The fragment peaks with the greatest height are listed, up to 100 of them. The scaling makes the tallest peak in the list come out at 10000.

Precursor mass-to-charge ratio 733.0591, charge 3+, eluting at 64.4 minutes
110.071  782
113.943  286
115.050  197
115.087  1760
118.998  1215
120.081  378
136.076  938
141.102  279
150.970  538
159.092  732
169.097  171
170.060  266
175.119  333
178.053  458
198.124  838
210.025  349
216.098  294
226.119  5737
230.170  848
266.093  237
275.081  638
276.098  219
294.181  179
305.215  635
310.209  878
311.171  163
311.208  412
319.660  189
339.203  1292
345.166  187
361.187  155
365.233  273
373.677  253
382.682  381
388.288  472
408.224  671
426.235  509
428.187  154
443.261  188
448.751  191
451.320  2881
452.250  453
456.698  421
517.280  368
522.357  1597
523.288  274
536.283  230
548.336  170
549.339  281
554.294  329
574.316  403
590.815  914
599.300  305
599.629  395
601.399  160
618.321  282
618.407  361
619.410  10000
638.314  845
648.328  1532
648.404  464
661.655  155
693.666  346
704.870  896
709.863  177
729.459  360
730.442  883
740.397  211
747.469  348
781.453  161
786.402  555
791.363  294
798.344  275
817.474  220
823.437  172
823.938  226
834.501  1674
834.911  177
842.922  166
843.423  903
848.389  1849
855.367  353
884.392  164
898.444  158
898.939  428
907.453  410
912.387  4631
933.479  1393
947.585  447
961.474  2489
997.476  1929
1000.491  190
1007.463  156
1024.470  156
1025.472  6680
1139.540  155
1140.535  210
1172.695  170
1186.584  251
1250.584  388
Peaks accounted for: y1 +K[TMTpro] = 451.320 | y2 +A = 522.357 | y3 +P = 619.410 | y3^2 = 310.209 | y4 +Q = 747.469 | y5 +S = 834.501 | y6 +I = 947.585 | y8 +PQ = 1172.695 | b1 +[TMTpro]-M[Oxidation] = 452.250 | b2 +A = 523.288 | b3 +D = 638.314 | b4 +C[Carbamidomethyl] = 798.344 | b5 +G = 855.367 | b6 +G = 912.387 | b7 +L = 1025.472 | b9 +PQ = 1250.584 | y3-H2O = 601.399 | y4-H2O = 729.459 | y4-NH3 = 730.442 | y5-NH3 = 817.474 | b3-CH4SO = 574.316 | b5-CH4SO = 791.363 | b6-CH4SO = 848.389 | b7-CH4SO = 961.474 | b7-H2O = 1007.463 | b9-CH4SO = 1186.584 | a6 = 884.392 | a7 = 997.476 | int GG = 115.050 | int PA-CO = 141.102 | int PA = 169.097 | int PQ-CO = 198.124 | int SQ = 216.098 | int PQ = 226.119 | int C[Carbamidomethyl]GG = 275.081 | int LPQ = 339.203 | int PQIS = 426.235 | int PQISQ = 554.294 | tag ion = 305.215
Best match: [TMTpro]-M[Oxidation]ADC[Carbamidomethyl]GGLPQISQPAK[TMTpro] [0.99]
Mods: a TMTpro tag on the N-terminus, oxidation on M1, carbamidomethylation on C4 and a TMTpro tag on K15 | Chemical formula: C81[13C]14H159N21[15N]4O29S2 | Error: +1.2 ppm | Intensity explained: 67% | Bonds covered: 13 of 14 | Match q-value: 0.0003 | From protein: Protein NDRG1 (Ndrg1, Q62433) | Protein positions: 286-300 | Organism: Mus musculus | Order not fixed by the main ion series: P8-Q9

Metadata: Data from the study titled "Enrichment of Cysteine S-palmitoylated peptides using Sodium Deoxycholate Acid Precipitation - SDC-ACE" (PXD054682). Species in the dataset: Acyrthosiphon pisum and Mus musculus. Sample details: material: tissue membrane protein fraction (pooled TMT mix of six tissues); tmt channels: kidney, heart, brain, liver, brown adipose tissue, white adipose tissue (2 replicates each), tissue mixture; extract: SDC-ACE enriched de-palmitoylated peptides; method: TMTpro labelling, high pH RP fractionation, Orbitrap Exploris 480, HCD; fraction: high pH fraction 05. The protein sample was treated with trypsin for digestion. Tandem mass spectra were obtained by HCD.